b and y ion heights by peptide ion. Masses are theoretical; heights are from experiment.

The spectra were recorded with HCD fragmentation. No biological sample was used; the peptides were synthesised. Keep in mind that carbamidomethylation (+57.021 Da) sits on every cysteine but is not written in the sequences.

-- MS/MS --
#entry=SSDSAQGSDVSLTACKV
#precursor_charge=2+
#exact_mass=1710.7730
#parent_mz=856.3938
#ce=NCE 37
MZ,intensity,annotation
175.071,69,b2
246.181,83,y2
290.098,75,b3
377.130,44,b4
406.212,100,y3
448.167,27,b5
477.249,60,y4
578.297,86,y5
691.381,25,y6
778.413,47,y7
877.481,18,y8
992.508,15,y9
1079.540,12,y10
1136.562,44,y11
1264.620,7,y12

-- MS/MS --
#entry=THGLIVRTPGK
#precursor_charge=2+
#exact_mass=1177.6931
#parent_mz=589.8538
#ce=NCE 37
MZ,intensity,annotation
147.113,3,y1
204.134,3,y2
239.114,70,b2
296.135,25,b3
301.187,10,y3
402.235,4,y4
409.219,8,b4
522.303,3,b5
539.330,18,y10^2
558.336,7,y5
657.404,18,y6
770.488,22,y7
777.473,3,b7
878.521,1,b8
883.572,17,y8
940.594,100,y9

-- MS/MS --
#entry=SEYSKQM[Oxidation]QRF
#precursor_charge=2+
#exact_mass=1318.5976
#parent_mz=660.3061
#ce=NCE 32
MZ,intensity,annotation
217.082,97,b2
322.187,13,y2
380.145,32,b3
427.221,26,y6^2
450.246,19,y3
467.177,16,b4
470.737,52,y7^2
552.269,100,y8^2
577.767,16,b9^2
595.272,6,b5
597.281,35,y4
616.790,13,y9^2
723.331,16,b6
725.340,87,y5
853.435,39,y6
940.467,71,y7
1103.530,42,y8

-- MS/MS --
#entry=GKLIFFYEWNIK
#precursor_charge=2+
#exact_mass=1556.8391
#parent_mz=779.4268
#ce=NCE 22
MZ,intensity,annotation
147.113,13,y1
186.124,51,b2
260.197,7,y2
299.208,33,b3
374.240,15,y3
412.292,75,b4
559.360,34,b5
560.319,19,y4
573.785,1,y8^2
649.832,2,b10^2
686.869,4,y10^2
689.362,16,y5
706.429,24,b6
750.916,4,y11^2
852.425,36,y6
869.492,11,b7
998.535,11,b8
999.493,54,y7
1146.562,100,y8
1184.614,6,b9
1259.646,39,y9
1298.657,6,b10
1372.730,31,y10
1411.741,9,b11

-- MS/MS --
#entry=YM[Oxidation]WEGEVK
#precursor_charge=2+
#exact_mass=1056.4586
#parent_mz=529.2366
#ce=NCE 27
MZ,intensity,annotation
147.113,9,y1
246.181,18,y2
311.106,42,b2
432.245,14,y4
447.705,12,y7^2
561.288,14,y5
626.228,2,b4
747.367,100,y6
812.292,3,b6
894.403,14,y7

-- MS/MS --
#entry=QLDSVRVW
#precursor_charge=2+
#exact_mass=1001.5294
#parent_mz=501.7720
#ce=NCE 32
MZ,intensity,annotation
205.097,29,y1
242.150,3,b2
304.166,6,y2
399.727,13,b7^2
460.267,27,y3
559.335,22,y4
646.367,42,y5
761.394,100,y6
874.478,13,y7

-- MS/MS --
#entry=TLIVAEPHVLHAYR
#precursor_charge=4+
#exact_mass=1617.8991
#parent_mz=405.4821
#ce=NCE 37
MZ,intensity,annotation
175.119,24,y1
215.139,25,b2
273.643,6,y4^2
299.168,1,y7^3
328.223,1,b3
330.185,2,y5^2
331.519,4,y8^3
338.182,9,y2
379.719,3,y6^2
409.219,24,y3
448.248,49,y7^2
496.775,50,y8^2
546.278,48,y4
596.815,4,y10^2
627.371,1,b6
646.349,2,y11^2
659.362,100,y5
758.431,84,y6
759.433,32,y13^2
895.490,24,y7
992.542,24,y8

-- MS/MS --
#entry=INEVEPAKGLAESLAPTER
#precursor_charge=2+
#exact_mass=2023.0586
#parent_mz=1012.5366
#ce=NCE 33
MZ,intensity,annotation
175.119,13,y1
228.134,29,b2
357.177,76,b3
456.245,18,b4
502.262,39,y4
573.299,18,y5
585.288,11,b5
636.351,16,y12^2
671.870,3,y13^2
686.383,8,y6
720.396,71,y14^2
753.378,3,b7
773.415,26,y7
784.918,13,y15^2
834.452,11,y16^2
898.973,11,y17^2
902.458,16,y8
955.995,16,y18^2
973.495,34,y9
1051.578,5,b10
1086.579,13,y10
1143.600,82,y11
1271.695,21,y12
1342.733,8,y13
1439.785,100,y14
1522.811,3,b15
1568.828,18,y15

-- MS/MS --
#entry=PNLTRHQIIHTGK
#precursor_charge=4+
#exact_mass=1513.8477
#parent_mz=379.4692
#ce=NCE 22
MZ,intensity,annotation
147.113,6,y1
204.134,6,y2
212.103,16,b2
221.624,8,y4^2
283.156,4,b7^3
291.672,4,b5^2
305.182,25,y3
311.847,8,y8^3
320.851,6,b8^3
325.187,4,b3
358.545,2,b9^3
360.201,4,b6^2
397.563,18,y10^3
398.737,2,y7^2
404.232,16,b10^3
424.230,39,b7^2
435.258,65,y11^3
437.914,4,b11^3
442.241,25,y4
456.921,8,b12^3
467.267,29,y8^2
473.272,100,y12^3
480.772,39,b8^2
537.314,16,b9^2
545.317,2,y9^2
555.325,12,y5
595.841,27,y10^2
605.844,4,b10^2
652.383,4,y11^2
668.409,4,y6

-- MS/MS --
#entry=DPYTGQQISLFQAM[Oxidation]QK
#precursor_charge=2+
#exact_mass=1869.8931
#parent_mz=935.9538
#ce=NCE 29
MZ,intensity,annotation
147.113,10,y1
213.087,41,b2
275.171,13,y2
376.150,53,b3
422.207,33,y3
477.198,53,b4
493.244,42,y4
534.219,17,b5
621.302,33,y5
662.278,34,b6
748.382,5,y13^2
768.371,49,y6
790.337,42,b7
829.914,4,y14^2
878.440,11,y15^2
881.455,22,y7
903.421,42,b8
968.487,100,y8
990.453,5,b9
1081.571,47,y9
1103.537,6,b10
1209.630,25,y10
1250.605,5,b11
1337.688,6,y11
1378.664,2,b12
1394.710,22,y12
1495.757,6,y13